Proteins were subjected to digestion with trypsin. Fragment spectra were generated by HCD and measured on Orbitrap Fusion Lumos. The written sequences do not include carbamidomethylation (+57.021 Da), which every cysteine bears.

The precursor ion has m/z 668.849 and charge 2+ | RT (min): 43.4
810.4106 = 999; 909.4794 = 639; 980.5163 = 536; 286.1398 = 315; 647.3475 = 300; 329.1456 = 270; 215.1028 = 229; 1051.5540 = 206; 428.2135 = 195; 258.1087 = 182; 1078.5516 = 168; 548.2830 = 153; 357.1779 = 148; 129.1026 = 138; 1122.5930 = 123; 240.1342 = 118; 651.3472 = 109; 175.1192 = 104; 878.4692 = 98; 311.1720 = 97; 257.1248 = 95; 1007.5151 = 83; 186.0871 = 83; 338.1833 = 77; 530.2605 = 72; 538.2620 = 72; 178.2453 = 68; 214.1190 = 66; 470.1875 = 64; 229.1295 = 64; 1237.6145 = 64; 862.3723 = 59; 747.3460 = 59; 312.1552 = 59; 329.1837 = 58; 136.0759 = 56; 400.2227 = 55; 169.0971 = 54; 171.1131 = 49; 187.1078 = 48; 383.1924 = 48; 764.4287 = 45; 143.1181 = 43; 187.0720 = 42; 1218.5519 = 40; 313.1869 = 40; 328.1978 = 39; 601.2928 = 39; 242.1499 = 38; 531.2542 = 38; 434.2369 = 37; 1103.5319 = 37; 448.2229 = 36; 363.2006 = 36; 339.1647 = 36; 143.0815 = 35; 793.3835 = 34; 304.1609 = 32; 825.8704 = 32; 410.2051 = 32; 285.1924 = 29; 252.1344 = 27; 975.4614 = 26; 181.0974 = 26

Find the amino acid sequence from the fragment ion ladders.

For precursor m/z 668.849 and charge 2+: neutral mass 1335.683 Da.

y ions: C-terminus first, starting mass water plus a proton (19.018):
y1 175.1192: +156.1014 = R
y3 363.2006: +188.0814 = a gap that may be G + M, or S + T (this step gives no order)
y4 434.2369: +71.0363 = A
y5 548.2830: +114.0461 = N
y6 647.3475: +99.0645 = V
y7 810.4106: +163.0631 = Y
y8 909.4794: +99.0688 = V
y9 980.5163: +71.0369 = A
y10 1051.5540: +71.0377 = A
y11 1122.5930: +71.0390 = A
y12 1237.6145: +115.0215 = D
Delta mass, final y ion to intact peptide (MH+): 99.08 = V

b ions in order from the N-terminus, measured from a proton (1.007):
b2 215.1028: +214.0955 = a gap that may be D + V (this step gives no order)
b3 286.1398: +71.0370 = A
b4 357.1779: +71.0381 = A
b5 428.2135: +71.0356 = A

Sequence with mass gaps: VDAAAVYVNA[188.0814 Da]R.

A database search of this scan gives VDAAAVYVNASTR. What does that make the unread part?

Gap 188.0814 -> ST (188.080)
Its calculated mass is 1335.678 Da, and the precursor gives 1335.683.

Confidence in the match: confident
Peak labels:
  175.1192 y1
  363.2006 y3
  434.2369 y4
  548.2830 y5
  647.3475 y6
  810.4106 y7
  909.4794 y8
  980.5163 y9
  1051.5540 y10
  1122.5930 y11
  1237.6145 y12
  215.1028 b2
  286.1398 b3
  357.1779 b4
  428.2135 b5
  531.2542 y5-NH3
  793.3835 y7-NH3
  339.1647 b4-H2O
  410.2051 b5-H2O
  187.1078 a2
  400.2227 a5
  143.0815 internal-AA
  143.1181 internal-AV-CO
  171.1131 internal-AV
  186.0871 internal-NA
  187.0720 internal-DA
  214.1190 internal-VN
  242.1499 internal-AAV
  258.1087 internal-DAA
  313.1869 internal-AAAV
  329.1456 internal-DAAA
  448.2229 internal-YVNA
  136.0759 Y immonium
Probably co-isolated: EKAENILAEYR, 2+, precursor 668.35. Ions: b3 329.1837, y2 338.1833, y4 538.2620, y5 651.3472, y6 764.4287, y7 878.4692, y8 1007.5151, y9 1078.5516